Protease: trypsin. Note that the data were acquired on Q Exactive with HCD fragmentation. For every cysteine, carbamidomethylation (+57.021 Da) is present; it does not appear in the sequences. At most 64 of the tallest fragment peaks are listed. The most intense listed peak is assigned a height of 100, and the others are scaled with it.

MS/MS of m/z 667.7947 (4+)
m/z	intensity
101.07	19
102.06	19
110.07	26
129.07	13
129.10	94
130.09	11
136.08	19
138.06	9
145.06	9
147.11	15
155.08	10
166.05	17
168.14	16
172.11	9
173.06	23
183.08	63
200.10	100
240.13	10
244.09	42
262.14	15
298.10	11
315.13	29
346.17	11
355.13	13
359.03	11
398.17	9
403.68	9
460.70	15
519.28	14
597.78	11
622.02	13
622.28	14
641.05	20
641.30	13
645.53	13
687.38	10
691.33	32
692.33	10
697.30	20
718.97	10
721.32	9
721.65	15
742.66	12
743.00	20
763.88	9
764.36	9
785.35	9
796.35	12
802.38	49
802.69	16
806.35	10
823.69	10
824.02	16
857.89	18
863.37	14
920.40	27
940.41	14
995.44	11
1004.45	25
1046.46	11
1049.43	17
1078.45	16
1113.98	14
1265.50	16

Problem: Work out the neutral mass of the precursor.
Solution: 2667.150 Da, where the mass equals 4 times (m/z − 1.00728).

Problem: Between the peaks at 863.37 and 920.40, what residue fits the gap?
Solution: gap=57.03; residue=glycine (G); residue mass=57.02

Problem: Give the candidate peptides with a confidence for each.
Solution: AQDGAAM[Oxidation]EM[Oxidation]QPLKSEEGGDGDEKDK
Assignment confidence: 99%

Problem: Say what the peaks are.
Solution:
- y1, 147.11
- y2, 262.14
- y4, 519.28
- y6, 691.33
- y6^2, 346.17
- y7, 806.35
- y7^2, 403.68
- y8, 863.37
- y9, 920.40
- y9^2, 460.70
- y10, 1049.43
- y12, 1265.50
- y13^2, 697.30
- y15^2, 802.38
- y18^2, 1004.45
- y19^3, 718.97
- y20^3, 742.66
- y22^3, 785.35
- y23^3, 823.69
- b2, 200.10
- b3, 315.13
- y1-H2O, 129.10
- y1-NH3, 130.09
- y16-NH3^2, 857.89
- y18-H2O^2, 995.44
- b2-NH3, 183.08
- b3-NH3, 298.10
- b4-NH3, 355.13
- a2, 172.11
- int. GA, 129.07
- int. DG-CO, 145.06
- int. DG, 173.06
- int. QD, 244.09
- imm Q, 101.07
- imm E, 102.06
- y20^3+i, 743.00
- y23^3+i, 824.02

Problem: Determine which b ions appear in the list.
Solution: b2 and b3.

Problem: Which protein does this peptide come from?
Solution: Plasma membrane calcium-transporting ATPase 1 (ATP2B1, P20020), residues 325 to 349.